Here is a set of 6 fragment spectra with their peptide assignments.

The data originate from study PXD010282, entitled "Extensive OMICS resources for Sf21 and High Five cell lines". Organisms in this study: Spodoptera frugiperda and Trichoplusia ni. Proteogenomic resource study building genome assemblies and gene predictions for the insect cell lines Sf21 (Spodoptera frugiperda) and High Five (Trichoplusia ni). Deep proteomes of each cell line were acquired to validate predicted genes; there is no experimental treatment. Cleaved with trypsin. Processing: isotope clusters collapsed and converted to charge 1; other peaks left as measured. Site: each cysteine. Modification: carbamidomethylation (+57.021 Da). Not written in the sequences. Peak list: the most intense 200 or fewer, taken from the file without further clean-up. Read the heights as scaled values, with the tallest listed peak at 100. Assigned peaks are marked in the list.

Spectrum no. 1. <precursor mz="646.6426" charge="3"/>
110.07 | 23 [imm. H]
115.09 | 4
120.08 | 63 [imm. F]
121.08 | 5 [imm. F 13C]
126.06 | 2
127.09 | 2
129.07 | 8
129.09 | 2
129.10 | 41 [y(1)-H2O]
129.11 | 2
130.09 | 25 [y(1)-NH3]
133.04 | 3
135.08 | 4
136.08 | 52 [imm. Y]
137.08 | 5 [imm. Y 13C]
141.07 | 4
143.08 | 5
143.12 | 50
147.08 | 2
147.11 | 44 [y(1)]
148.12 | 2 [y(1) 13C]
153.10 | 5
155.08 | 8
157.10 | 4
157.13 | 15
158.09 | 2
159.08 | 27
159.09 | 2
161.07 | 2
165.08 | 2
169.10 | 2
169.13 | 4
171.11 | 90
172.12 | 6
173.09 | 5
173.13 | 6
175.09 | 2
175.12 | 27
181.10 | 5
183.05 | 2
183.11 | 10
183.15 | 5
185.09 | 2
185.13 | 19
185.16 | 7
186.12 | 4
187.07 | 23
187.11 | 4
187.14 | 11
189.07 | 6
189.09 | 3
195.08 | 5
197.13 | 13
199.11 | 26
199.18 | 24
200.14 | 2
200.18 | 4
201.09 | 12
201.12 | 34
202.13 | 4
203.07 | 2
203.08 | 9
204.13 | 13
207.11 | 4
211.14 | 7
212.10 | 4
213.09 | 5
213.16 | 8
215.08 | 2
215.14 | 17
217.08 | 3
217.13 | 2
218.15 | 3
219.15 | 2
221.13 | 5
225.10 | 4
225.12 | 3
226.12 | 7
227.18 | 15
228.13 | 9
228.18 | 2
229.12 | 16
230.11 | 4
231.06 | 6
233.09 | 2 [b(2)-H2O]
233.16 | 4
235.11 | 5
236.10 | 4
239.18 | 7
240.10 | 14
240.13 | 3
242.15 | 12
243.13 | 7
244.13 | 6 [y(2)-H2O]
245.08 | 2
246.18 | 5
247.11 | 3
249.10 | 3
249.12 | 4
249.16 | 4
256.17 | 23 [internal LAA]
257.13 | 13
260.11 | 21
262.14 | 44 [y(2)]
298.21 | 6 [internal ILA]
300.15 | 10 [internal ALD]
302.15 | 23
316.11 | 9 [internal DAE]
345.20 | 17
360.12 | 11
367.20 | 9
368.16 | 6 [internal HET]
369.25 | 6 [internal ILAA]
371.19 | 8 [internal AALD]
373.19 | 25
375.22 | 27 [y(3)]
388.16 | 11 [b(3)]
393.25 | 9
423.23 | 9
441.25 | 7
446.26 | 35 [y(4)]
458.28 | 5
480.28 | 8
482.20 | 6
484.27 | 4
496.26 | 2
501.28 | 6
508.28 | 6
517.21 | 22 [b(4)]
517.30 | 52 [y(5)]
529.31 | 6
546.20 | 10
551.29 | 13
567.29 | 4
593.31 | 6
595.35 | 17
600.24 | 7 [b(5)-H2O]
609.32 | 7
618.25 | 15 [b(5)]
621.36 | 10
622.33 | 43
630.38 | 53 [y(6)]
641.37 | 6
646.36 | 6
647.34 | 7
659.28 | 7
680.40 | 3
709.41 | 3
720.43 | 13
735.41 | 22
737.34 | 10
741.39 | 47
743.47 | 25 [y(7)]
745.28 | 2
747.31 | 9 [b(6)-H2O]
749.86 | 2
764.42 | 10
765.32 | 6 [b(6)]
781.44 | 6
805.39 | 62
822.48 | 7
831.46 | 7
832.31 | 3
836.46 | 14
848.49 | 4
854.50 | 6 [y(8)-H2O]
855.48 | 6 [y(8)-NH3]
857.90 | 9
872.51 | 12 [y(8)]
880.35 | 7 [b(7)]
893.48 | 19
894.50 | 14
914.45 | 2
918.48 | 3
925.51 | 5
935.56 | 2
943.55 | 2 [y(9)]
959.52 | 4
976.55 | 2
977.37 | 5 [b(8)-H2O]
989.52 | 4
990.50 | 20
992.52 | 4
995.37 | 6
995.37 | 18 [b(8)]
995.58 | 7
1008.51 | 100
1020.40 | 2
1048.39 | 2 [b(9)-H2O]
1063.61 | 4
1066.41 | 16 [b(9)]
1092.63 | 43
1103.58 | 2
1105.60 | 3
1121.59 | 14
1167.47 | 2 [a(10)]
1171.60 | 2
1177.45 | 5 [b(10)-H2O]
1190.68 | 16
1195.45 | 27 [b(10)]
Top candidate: YSHETFDDAEILAALDK
ID confidence: confident
Alternative assignments: none in contention
Protein: DNA replication licensing factor MCM3 (LOC118269633, A0A2H1WWS3)
Measured neutral mass: 1936.906 Da

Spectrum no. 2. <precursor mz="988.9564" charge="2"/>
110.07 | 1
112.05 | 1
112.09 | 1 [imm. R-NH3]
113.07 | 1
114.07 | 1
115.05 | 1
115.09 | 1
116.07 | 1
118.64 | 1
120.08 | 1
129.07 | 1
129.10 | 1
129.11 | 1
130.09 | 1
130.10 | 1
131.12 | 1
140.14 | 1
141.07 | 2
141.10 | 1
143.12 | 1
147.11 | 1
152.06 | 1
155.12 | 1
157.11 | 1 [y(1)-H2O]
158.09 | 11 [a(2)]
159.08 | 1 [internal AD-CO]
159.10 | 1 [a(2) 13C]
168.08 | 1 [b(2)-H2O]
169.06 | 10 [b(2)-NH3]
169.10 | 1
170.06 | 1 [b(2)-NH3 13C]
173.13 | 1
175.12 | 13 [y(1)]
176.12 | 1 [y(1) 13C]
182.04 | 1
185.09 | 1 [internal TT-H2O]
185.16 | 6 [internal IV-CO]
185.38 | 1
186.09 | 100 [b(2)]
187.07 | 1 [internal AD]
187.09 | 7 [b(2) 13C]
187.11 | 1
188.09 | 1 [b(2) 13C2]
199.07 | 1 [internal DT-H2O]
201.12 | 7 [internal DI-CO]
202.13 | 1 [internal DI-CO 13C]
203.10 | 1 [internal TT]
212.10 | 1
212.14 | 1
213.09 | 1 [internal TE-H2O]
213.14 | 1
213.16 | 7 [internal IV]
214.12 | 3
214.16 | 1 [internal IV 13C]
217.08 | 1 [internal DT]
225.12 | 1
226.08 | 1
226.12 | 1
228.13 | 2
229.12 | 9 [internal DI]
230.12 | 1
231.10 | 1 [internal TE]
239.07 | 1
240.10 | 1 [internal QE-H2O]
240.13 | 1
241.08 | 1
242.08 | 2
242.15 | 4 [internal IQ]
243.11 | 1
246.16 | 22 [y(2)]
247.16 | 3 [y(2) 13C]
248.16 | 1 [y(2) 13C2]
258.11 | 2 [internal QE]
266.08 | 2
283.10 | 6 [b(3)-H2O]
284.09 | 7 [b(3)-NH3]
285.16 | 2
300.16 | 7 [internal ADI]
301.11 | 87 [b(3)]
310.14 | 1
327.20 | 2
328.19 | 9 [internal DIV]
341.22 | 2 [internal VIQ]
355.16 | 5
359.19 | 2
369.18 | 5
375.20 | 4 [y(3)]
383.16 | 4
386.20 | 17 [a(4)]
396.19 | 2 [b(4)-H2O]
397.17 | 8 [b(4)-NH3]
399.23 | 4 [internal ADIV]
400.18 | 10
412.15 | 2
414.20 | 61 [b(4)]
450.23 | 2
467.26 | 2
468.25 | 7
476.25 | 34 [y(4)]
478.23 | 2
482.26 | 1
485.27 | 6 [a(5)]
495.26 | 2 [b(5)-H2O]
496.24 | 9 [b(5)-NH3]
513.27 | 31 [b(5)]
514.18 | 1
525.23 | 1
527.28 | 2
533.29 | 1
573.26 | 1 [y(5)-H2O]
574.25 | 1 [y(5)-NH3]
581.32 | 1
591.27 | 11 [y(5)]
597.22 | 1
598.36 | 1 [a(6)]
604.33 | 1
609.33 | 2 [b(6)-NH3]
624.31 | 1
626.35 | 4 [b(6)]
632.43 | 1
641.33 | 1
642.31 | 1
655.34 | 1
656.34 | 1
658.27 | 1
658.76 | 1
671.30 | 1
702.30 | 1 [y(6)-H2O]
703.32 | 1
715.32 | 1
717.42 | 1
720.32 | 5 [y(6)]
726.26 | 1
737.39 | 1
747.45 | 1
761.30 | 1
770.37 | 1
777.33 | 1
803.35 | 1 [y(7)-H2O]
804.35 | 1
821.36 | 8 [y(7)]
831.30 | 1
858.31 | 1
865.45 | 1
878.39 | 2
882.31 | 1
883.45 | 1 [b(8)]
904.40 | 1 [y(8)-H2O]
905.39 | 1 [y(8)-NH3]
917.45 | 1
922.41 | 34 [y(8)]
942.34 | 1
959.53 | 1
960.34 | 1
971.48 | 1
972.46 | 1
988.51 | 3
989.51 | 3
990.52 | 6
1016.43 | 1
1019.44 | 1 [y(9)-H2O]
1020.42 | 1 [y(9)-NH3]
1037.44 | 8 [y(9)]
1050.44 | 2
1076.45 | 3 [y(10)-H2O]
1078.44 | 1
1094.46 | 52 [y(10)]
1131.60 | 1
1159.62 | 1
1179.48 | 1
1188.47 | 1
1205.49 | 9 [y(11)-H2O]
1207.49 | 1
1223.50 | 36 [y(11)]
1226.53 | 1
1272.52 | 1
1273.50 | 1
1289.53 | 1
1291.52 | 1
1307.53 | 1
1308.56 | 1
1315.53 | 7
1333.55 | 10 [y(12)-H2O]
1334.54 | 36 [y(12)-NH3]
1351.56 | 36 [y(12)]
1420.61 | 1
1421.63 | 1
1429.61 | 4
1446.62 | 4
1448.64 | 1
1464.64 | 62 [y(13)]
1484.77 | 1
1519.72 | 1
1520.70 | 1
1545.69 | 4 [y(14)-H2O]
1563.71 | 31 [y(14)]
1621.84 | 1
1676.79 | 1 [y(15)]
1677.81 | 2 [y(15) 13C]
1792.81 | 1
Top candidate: NADIVIQEGDTTEDTEAR
ID confidence: confident
Alternative assignments: none in contention
Measured neutral mass: 1975.898 Da

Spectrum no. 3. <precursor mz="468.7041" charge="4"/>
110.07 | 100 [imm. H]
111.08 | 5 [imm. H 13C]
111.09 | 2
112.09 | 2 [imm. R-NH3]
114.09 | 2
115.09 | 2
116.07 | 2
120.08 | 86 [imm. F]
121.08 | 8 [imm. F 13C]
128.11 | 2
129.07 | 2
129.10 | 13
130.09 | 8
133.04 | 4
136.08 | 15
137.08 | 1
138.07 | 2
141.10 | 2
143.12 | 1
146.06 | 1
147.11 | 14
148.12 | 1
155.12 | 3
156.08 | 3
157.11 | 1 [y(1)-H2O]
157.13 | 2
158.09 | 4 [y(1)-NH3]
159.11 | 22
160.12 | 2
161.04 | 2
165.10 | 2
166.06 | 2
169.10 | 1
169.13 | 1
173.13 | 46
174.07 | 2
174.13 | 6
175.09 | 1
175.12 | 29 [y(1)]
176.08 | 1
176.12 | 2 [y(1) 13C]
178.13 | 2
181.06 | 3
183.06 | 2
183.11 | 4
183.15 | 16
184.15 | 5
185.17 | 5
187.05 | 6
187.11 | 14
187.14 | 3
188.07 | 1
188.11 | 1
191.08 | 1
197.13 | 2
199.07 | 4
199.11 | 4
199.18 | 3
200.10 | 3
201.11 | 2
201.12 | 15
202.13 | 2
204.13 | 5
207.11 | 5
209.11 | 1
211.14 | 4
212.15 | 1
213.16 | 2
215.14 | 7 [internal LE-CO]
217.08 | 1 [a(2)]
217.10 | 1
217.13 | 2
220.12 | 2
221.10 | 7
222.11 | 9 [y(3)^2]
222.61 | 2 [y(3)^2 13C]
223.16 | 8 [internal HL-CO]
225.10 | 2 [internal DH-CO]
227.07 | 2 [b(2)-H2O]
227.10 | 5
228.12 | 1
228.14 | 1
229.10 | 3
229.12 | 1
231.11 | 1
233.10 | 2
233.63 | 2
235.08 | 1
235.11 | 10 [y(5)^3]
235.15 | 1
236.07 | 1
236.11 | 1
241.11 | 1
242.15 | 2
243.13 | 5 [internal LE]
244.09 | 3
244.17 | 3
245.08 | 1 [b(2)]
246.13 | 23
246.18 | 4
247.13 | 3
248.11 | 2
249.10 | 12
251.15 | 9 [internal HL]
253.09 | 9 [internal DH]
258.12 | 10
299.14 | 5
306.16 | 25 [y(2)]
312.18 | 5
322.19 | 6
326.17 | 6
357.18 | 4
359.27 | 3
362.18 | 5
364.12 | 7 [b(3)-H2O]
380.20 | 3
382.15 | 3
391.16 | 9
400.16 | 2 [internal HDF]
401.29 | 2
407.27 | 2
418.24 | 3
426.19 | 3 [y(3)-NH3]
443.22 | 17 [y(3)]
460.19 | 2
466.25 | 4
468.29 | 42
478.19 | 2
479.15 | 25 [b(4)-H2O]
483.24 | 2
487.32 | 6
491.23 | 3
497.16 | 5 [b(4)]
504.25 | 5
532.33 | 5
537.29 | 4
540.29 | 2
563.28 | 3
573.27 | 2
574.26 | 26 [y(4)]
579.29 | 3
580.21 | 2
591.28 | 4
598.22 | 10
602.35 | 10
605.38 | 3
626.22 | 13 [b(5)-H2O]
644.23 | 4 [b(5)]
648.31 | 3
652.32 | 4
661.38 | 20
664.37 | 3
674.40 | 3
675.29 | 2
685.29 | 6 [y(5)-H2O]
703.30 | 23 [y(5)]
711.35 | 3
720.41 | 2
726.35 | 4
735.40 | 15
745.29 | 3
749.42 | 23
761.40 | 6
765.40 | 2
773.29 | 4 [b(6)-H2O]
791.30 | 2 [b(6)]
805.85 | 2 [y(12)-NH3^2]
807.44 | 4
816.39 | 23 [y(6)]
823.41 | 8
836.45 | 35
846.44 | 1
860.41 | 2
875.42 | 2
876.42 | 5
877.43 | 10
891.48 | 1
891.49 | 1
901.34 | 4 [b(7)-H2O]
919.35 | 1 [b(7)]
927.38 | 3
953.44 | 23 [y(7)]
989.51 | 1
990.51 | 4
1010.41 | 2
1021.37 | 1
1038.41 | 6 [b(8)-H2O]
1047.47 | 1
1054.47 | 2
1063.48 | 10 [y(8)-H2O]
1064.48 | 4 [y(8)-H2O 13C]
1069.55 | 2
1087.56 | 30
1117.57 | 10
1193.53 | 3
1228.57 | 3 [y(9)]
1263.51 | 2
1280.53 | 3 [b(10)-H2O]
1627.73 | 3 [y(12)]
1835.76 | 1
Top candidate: EDHDFFQHLEMHMR
ID confidence: confident
Alternative assignments: none in contention
Measured neutral mass: 1870.787 Da

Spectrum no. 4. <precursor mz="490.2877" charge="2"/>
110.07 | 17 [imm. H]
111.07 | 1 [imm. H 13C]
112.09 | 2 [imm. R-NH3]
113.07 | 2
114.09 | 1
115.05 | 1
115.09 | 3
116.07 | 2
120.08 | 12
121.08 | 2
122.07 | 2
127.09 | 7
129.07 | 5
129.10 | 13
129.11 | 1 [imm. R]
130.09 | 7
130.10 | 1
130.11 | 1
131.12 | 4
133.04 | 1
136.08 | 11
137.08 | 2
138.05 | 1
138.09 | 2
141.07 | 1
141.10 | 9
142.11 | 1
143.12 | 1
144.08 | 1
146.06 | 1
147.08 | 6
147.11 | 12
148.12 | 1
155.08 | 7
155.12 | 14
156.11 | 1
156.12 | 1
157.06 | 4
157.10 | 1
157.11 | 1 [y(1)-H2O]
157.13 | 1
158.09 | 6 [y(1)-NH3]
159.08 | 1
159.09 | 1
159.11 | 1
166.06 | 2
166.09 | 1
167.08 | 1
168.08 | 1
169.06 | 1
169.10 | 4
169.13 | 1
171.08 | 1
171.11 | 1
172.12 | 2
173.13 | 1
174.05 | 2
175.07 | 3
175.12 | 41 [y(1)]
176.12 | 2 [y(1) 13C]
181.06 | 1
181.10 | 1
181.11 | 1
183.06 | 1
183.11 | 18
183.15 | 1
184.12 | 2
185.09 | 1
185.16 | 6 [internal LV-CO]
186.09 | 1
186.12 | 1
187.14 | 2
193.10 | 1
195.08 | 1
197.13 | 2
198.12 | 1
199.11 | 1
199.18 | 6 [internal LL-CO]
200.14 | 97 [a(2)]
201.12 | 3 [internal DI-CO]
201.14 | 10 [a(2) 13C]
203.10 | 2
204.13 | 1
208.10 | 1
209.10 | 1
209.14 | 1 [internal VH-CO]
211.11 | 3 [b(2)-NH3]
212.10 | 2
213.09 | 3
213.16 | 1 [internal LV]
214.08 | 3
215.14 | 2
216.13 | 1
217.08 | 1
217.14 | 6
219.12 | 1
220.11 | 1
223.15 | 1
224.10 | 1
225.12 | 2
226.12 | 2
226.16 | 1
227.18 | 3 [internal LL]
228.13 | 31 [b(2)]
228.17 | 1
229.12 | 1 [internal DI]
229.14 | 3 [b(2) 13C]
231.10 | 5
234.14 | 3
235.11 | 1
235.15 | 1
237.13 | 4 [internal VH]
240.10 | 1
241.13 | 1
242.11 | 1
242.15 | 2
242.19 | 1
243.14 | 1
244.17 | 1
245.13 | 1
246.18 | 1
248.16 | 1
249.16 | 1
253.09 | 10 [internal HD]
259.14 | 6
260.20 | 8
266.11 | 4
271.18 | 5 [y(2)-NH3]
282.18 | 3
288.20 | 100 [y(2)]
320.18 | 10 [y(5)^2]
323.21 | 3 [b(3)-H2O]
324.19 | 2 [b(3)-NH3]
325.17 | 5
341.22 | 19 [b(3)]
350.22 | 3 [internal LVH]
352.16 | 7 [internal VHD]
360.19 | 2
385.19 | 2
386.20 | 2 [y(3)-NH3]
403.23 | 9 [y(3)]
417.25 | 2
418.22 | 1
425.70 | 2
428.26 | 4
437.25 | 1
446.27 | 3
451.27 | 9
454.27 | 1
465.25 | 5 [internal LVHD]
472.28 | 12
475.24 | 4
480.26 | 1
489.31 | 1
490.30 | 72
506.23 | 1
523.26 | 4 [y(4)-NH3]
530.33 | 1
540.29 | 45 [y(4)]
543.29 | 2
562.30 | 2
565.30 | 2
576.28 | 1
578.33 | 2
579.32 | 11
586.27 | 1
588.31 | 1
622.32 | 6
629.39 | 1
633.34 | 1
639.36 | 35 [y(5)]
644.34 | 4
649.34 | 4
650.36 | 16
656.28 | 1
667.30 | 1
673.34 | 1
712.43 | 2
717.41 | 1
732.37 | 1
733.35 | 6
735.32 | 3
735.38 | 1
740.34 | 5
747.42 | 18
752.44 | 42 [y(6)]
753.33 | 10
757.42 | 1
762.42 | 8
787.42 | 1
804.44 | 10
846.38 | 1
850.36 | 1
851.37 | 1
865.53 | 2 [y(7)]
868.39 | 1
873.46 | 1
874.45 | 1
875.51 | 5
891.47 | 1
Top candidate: NLLVHDIR
ID confidence: confident
Alternative assignments: none in contention
Measured neutral mass: 978.561 Da

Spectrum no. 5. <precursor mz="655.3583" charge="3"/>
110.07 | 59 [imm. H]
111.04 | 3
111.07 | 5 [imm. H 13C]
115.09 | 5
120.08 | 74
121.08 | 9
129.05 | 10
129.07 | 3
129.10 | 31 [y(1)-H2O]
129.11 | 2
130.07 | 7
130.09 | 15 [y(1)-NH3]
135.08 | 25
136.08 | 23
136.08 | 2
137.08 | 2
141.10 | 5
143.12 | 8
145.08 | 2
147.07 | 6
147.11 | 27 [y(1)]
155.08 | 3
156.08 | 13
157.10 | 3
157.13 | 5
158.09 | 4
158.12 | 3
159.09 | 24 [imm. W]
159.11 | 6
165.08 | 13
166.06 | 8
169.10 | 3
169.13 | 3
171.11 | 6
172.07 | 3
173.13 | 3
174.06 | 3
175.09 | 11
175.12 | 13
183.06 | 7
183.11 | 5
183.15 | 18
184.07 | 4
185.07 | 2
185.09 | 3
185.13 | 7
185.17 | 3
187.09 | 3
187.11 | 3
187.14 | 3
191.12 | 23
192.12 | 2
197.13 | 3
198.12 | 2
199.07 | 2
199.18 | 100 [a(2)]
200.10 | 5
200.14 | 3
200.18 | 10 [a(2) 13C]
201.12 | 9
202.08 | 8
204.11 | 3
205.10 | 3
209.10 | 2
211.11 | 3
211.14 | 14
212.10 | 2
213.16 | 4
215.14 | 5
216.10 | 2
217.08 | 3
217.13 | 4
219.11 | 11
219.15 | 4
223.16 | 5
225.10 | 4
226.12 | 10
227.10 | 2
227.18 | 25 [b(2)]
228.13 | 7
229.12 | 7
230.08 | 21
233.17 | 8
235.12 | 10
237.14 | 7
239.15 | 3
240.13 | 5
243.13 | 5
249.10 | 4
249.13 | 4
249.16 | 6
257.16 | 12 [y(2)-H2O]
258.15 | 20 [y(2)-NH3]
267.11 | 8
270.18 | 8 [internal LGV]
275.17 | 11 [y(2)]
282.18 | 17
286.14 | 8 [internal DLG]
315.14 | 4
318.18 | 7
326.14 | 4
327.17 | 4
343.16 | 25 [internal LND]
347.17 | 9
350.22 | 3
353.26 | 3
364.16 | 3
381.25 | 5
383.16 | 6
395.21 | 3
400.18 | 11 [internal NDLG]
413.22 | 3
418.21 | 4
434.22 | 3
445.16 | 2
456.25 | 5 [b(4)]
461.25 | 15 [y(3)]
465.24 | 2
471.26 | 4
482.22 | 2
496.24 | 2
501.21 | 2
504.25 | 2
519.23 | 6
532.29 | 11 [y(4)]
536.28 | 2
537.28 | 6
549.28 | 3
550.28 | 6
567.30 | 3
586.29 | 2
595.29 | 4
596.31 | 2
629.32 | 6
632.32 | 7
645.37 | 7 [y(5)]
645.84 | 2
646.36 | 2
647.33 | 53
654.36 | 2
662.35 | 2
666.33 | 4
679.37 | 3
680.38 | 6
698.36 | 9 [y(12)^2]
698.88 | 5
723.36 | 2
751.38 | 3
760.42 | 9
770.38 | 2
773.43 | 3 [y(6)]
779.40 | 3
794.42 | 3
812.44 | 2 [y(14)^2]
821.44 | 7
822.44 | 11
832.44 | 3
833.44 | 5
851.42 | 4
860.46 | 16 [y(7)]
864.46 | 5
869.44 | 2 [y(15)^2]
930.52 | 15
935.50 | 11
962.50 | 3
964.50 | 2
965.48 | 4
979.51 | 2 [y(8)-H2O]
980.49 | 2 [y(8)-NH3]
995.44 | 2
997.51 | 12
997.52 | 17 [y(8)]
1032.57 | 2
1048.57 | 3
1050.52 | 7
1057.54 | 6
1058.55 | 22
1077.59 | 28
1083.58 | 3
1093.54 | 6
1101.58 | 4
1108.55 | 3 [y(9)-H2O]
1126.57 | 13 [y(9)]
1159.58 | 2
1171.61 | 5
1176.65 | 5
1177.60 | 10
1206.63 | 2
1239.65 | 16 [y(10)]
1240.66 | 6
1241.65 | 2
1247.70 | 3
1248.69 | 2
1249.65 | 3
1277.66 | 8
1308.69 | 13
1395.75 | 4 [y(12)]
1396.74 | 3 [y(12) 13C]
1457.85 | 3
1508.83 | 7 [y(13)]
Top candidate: LLNDLGVLEHSQLAWQK
ID confidence: confident
Alternative assignments: none in contention
Protein: Transmembrane protein 214 (LOC118265770, A0A9R0DPU6)
Measured neutral mass: 1963.053 Da

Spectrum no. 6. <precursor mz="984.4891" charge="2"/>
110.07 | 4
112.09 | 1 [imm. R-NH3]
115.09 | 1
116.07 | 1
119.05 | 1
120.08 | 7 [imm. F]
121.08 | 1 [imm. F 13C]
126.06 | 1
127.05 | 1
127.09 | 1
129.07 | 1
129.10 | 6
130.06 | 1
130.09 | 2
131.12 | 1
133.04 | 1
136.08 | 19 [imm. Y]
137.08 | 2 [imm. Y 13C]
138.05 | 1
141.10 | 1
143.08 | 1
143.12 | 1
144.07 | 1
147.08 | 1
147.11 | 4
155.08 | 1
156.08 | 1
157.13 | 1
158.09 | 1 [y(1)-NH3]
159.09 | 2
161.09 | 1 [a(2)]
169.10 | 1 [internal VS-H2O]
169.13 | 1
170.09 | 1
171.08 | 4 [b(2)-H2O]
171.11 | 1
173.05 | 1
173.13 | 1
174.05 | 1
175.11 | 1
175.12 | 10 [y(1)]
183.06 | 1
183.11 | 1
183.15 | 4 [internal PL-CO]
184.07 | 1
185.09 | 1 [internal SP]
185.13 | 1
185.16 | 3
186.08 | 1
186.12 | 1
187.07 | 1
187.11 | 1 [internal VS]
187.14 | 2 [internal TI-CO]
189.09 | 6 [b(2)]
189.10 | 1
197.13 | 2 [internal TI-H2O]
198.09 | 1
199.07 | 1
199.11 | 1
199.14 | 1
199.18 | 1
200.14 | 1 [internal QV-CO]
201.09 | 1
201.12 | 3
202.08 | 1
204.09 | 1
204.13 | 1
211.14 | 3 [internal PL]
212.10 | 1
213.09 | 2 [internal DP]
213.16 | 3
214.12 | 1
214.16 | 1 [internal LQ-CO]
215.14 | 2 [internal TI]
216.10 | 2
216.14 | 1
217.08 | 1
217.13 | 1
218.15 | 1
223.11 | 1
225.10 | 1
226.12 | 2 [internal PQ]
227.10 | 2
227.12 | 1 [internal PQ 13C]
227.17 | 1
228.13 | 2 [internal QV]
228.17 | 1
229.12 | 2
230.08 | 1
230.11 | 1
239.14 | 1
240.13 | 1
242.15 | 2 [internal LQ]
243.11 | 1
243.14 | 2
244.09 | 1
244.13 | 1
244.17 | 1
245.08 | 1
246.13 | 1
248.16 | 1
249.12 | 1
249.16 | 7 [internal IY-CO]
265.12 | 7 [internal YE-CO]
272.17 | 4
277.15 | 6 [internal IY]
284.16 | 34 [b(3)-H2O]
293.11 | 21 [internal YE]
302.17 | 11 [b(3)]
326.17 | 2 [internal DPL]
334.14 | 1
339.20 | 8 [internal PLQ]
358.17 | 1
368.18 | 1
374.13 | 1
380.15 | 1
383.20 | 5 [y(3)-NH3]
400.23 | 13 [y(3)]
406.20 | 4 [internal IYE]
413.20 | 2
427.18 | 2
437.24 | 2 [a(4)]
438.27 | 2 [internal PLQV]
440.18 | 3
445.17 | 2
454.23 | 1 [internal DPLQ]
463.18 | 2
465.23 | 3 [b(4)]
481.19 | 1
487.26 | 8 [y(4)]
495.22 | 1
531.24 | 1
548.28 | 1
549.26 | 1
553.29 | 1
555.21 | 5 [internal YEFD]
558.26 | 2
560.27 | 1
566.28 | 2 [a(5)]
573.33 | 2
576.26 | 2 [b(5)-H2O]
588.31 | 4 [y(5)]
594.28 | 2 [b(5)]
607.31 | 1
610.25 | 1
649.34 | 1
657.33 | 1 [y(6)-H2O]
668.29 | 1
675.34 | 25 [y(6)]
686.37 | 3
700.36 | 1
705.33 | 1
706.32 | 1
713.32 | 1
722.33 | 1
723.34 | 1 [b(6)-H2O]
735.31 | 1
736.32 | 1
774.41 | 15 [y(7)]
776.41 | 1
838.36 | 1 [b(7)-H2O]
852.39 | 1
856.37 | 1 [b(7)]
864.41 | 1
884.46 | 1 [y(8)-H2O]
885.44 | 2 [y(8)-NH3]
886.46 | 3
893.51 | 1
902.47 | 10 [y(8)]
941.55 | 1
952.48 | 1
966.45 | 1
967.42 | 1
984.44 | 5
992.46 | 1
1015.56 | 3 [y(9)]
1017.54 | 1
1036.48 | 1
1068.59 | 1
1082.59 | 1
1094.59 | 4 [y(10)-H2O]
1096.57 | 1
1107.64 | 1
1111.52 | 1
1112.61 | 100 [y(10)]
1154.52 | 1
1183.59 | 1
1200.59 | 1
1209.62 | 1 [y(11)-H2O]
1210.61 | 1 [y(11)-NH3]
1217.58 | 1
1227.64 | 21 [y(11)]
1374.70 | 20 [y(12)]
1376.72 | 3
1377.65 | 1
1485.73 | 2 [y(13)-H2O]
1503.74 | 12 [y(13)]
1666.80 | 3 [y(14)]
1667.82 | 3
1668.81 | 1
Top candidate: STIYEFDPLQVSTSPQR
ID confidence: confident
Alternative assignments: none in contention
Protein: Arf-GAP with Rho-GAP domain, ANK repeat and PH domain-containing protein 2 (LOC118266331, A0A9R0CZY9)
Measured neutral mass: 1966.964 Da